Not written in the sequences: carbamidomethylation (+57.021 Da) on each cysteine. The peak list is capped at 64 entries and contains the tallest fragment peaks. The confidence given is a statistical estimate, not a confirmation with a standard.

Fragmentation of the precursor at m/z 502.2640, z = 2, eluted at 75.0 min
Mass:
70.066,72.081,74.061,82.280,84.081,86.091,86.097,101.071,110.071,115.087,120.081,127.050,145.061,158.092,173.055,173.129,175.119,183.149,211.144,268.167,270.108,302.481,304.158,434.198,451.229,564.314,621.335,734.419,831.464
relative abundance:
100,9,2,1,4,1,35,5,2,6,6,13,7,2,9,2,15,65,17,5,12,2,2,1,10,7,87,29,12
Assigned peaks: y1 (175.119), y2 (304.158), y3 (451.229), y4 (564.314), y5 (621.335), y6 (734.419), y7 (831.464), b2 (173.055), b3 (270.108), y1-NH3 (158.092), y3-NH3 (434.198), a2 (145.061), int(PL-CO) (183.149), int(PL) (211.144), int(PLG) (268.167), imm(P) (70.066), imm(L/I) (86.097), imm(F) (120.081)
Suggested sequence: GDPLGLFER (confidence 99%)
Explained intensity: 90%
Bonds covered: 7 of 8
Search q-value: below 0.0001
Order taken from the database: G1-D2

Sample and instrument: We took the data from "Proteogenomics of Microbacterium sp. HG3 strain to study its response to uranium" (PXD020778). Organism: Microbacterium sp. Sample details: strain: HG3. The proteins underwent trypsin digestion. Recorded on Q Exactive HF.